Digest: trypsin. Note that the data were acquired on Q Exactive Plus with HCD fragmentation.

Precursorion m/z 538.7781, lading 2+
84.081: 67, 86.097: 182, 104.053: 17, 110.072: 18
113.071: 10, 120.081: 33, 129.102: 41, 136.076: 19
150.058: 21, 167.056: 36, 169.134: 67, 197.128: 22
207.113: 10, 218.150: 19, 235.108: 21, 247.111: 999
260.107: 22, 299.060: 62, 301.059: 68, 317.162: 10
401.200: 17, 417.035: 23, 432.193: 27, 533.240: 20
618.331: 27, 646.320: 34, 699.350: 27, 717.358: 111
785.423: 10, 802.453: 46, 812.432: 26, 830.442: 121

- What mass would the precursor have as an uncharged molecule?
  (m/z − 1.00728) × 2 = 1075.542 Da.

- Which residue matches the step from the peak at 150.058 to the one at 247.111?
  The spacing comes out at 97.053. That corresponds to proline (P), residue mass 97.053.

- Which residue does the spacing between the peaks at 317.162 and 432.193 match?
  The gap comes to 115.031. The residue that fits is aspartate (D), residue mass 115.027.

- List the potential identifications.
  KGMDTLALPM
Confidence: confident

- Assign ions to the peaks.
  84.081: imm K-17, 86.097: imm L/I, 104.053: imm M, 150.058: y1, 247.111: y2, 317.162: b3, 401.200: internal DTLA, 432.193: b4, 533.240: b5, 618.331: a6, 646.320: b6, 699.350: b7-18, 717.358: b7, 812.432: b8-18, 830.442: b8

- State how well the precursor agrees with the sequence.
  With a calculated m/z of 538.7776, the error comes to +1.0 ppm.

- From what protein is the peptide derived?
  Soluble lytic murein transglycosylase SdpA (sdpA, A0A0H3C7P1), residues 278 to 287.